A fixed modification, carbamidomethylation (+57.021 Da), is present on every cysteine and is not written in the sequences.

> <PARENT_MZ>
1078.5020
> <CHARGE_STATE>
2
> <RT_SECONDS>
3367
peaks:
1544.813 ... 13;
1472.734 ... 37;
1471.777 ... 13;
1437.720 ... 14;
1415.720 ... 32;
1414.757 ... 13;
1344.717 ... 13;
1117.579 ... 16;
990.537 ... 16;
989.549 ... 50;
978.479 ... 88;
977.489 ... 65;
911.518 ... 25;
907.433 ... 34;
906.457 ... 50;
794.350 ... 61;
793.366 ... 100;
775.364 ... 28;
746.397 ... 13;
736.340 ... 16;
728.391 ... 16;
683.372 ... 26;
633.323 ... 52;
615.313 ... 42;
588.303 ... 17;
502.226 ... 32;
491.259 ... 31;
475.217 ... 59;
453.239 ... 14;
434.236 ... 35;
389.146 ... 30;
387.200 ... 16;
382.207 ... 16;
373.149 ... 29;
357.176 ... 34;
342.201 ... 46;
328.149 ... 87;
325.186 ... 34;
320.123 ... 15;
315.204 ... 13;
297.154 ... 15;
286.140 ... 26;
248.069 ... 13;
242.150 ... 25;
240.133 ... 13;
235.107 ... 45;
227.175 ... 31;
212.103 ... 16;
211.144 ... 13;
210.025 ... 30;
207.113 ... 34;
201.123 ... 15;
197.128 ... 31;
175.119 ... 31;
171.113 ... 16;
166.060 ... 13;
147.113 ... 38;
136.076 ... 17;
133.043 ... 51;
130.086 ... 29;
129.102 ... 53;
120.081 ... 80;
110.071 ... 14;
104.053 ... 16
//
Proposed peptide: SFCSMAGPN[Deamidated]LIAIGSSESAQK
Reliability: 85%
Calculated monoisotopic mass: 2154.9926 Da; Precursor error: -1.4 ppm; Backbone bonds with an ion: 8 of 20; From protein: N(G),N(G)-dimethylarginine dimethylaminohydrolase 1 (DDAH1, O94760); Position in protein: 176-196; Species: Homo sapiens
Assigned peaks:
- 104.05: M immonium
- 120.08: F immonium
- 129.10: y1-H2O+
- 130.09: y1-NH3+
- 133.04: C(cam) immonium
- 147.11: y1+
- 207.11: a2+
- 235.11: b2+
- 242.15: int. AIG
- 342.20: int. N[Deamidated]LI
- 736.34: y7+
- 775.36: y8-H2O+
- 793.37: y8+
- 906.46: y9+
- 977.49: y10+
- 1415.72: y14+
- 1472.73: y15+

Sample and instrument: Organism: Homo sapiens. Experimental condition: run type: fraction series; material: post-mortem brain tissue; clinical group: dementia; fraction: ERLIC fraction 06. The sample was digested using trypsin. Fragmentation was done with HCD.